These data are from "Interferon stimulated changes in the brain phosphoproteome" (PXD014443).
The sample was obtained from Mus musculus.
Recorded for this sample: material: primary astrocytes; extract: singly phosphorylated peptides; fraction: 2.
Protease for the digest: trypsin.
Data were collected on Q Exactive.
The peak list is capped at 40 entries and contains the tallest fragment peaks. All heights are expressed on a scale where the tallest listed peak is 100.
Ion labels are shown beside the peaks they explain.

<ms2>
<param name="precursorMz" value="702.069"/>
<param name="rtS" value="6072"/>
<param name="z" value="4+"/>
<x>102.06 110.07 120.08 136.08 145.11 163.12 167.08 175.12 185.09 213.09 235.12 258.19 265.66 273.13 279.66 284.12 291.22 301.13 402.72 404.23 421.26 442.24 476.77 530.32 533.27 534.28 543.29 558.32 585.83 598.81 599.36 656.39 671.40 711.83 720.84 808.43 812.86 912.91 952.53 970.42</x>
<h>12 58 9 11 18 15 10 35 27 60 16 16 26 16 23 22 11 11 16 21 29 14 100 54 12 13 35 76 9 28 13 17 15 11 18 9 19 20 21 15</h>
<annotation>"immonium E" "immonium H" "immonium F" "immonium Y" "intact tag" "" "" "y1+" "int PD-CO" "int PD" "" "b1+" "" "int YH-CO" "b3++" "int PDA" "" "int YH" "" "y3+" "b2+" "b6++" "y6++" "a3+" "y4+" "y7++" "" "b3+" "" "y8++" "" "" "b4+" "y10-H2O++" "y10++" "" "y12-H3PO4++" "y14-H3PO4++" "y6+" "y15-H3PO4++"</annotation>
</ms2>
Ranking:
* [iTRAQ4plex]-IYHLPDAES[Phospho]DEDEDFK[iTRAQ4plex]EQTR [99%]
PTMs: an iTRAQ 4-plex tag on the N-terminus, phosphorylation on S9 and an iTRAQ 4-plex tag on K16; Monoisotopic mass: 2804.2422 Da; Matched intensity: 82%; Backbone bonds with an ion: 12 of 19; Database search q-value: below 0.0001; Taxon: Mus musculus; Order taken from the database: P5-D6, A7-D10, E11-D12, F15-K16, Q18-T19